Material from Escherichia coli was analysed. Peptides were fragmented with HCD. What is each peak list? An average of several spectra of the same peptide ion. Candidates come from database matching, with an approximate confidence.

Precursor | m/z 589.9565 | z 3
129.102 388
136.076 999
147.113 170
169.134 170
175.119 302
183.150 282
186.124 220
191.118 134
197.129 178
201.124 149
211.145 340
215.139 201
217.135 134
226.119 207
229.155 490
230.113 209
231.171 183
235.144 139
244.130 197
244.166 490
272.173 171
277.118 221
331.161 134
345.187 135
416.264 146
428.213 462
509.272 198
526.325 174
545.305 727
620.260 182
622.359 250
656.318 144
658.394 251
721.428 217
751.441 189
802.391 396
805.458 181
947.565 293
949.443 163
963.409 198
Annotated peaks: 175.119 y1, 186.124 b2, 416.264 y3, 545.305 y4, 658.394 y5, 805.458 y6, 963.409 b9
First choice: KGDGFDLN(deam)DFLEQLR
How sure: high
Mods: deamidation on N8; Formula: C78H118N20O27; Calculated monoisotopic mass: 1766.8475 Da; Intensity explained: 19%; Species: Escherichia coli